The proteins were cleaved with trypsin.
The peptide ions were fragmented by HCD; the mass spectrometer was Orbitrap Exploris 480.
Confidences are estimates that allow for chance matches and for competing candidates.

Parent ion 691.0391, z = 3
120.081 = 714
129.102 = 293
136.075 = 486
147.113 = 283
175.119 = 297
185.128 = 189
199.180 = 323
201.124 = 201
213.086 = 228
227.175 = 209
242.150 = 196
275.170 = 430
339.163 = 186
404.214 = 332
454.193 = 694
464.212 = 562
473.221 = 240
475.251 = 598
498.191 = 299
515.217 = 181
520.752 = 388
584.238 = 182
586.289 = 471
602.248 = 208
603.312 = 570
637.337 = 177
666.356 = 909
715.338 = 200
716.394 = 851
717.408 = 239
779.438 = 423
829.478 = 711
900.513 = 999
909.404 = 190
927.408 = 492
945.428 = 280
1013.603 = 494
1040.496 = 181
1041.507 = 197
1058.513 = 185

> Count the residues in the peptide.
20 residues.

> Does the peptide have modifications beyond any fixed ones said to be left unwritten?
None to report.

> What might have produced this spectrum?
QSNNASLETLLALLQAEGAK
Reliability: high

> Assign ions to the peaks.
y1-H2O 129.102 | y1 147.113 | internal LA 185.128 | internal LL-CO 199.180 | y2-NH3 201.124 | internal LL 227.175 | internal LQ 242.150 | y3 275.170 | y4 404.214 | y5 475.251 | b5-NH3 498.191 | b5 515.217 | b6-H2O 584.238 | y6-NH3 586.289 | b6 602.248 | y6 603.312 | b7 715.338 | y7 716.394 | y8 829.478 | y9 900.513 | b9 945.428 | y10 1013.603 | b10-H2O 1040.496 | b10-H2O+i 1041.507 | b10 1058.513

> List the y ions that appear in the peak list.
y1, y3, y4, y5, y6, y7, y8, y9 and y10.

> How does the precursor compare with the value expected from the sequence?
Error -0.1 ppm vs. calculated m/z 691.0392.

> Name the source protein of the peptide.
Vacuolar protein sorting-associated protein 37B (Vps37b, Q8R0J7), residues 97 to 116.

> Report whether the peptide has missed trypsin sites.
None were missed.